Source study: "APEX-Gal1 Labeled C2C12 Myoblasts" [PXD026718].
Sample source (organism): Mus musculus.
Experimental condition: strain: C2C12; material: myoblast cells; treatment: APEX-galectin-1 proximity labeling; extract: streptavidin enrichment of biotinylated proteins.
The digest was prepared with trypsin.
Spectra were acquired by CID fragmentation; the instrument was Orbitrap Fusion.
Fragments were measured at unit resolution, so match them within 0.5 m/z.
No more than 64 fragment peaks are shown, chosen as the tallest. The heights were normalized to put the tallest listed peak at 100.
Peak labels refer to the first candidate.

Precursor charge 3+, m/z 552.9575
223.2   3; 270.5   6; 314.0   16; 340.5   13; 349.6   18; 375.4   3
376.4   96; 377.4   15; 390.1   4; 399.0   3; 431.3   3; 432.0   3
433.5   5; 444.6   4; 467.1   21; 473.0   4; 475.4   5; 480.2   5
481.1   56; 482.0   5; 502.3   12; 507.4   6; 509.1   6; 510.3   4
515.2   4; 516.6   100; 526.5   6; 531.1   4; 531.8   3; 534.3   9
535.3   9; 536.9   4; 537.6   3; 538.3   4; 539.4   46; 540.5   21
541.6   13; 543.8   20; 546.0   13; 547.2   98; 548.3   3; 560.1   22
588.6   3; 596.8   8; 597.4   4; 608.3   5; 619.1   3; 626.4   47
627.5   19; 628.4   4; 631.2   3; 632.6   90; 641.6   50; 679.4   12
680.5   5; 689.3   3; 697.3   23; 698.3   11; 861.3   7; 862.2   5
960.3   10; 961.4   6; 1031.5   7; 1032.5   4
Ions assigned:
376.4 y1
539.4 y2
626.4 y3
314.0 y3^2
697.3 y4
861.3 b7
431.3 b7^2
960.3 b8
481.1 b8^2
1031.5 b9
516.6 b9^2
560.1 b10^2
641.6 b11^2
608.3 y3-H2O
679.4 y4-H2O
535.3 y7-H2O^2
349.6 b6^2 or y4^2
547.2 prec-H2O^3
377.4 y1 iso1
540.5 y2 iso1
627.5 y3 iso1
680.5 y4-H2O iso1
862.2 b7 iso1
961.4 b8 iso1
1032.5 b9 iso1
Assignment: DFGHIQYVASYK[+229.1629], probability 99%
Modifications: a TMT 6/10/11-plex tag on K12
Theoretical neutral mass: 1655.8510 Da
Explained intensity: 68%
Bond coverage: 5 of 11
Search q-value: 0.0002
Protein match: Lactadherin (Mfge8, P21956)
Residues the ladder does not order: D1-Y7